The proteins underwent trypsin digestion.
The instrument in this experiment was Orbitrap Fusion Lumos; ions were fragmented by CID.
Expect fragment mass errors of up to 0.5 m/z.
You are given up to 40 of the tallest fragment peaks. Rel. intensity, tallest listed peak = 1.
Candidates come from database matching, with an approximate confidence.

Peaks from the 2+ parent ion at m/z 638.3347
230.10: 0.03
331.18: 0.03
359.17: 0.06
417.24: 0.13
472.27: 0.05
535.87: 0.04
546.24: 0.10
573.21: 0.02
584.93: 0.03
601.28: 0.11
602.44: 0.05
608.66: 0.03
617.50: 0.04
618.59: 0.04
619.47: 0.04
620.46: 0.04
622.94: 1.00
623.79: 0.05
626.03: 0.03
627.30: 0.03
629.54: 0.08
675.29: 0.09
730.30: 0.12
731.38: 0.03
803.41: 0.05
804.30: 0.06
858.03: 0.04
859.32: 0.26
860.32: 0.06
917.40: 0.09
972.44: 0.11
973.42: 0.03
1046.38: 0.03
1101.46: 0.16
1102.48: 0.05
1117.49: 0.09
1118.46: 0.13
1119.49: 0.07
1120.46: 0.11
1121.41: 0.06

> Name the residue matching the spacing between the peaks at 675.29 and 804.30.
The match is glutamate (E): gap 129.01, residue mass 129.04.

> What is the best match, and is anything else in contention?
- [TMT6plex]-ELEEEIER - very high

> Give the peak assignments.
331.18 a(1), 359.17 b(1), 417.24 y(3), 472.27 b(2), 546.24 y(4), 573.21 a(3), 601.28 b(3), 602.44 b(3) iso1, 629.54 prec-18^2, 675.29 y(5), 730.30 b(4), 731.38 b(4) iso1, 804.30 y(6), 859.32 b(5), 860.32 b(5) iso1, 917.40 y(7), 972.44 b(6), 973.42 b(6) iso1, 1101.46 b(7), 1102.48 b(7) iso1

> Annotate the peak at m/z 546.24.
The peak at m/z 546.24 is the ion y(4), which here means the last 4 residues (EIER), charge 1+.

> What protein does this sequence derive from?
Periplakin (Ppl, Q9R269), residues 896 to 903.

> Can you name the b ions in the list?
b1, b2, b3, b4, b5, b6 and b7.